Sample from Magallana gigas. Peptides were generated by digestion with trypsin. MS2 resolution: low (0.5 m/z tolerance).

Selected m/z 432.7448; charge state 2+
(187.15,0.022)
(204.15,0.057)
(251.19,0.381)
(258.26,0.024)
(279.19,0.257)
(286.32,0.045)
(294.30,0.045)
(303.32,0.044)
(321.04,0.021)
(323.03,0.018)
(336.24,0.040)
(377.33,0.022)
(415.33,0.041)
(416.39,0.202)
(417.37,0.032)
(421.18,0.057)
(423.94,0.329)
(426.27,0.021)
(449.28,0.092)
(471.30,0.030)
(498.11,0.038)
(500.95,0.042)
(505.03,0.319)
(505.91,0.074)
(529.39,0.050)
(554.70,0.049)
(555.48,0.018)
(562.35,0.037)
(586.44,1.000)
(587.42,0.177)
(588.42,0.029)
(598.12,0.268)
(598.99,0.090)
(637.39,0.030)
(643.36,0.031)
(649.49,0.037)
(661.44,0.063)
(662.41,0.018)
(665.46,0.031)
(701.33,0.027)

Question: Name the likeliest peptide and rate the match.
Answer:
1. DYGILVGK, probability 99%

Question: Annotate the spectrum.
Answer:
- y2, 204.15
- y3, 303.32
- y4, 416.39
- y5, 529.39
- y6, 586.44
- b2, 279.19
- b3, 336.24
- b4, 449.28
- b5, 562.35
- b6, 661.44
- y2-NH3, 187.15
- y3-NH3, 286.32
- b6-H2O, 643.36
- a2, 251.19
- p-H2O²⁺, 423.94
- y4 M+1, 417.37
- y6 M+1, 587.42
- b6 M+1, 662.41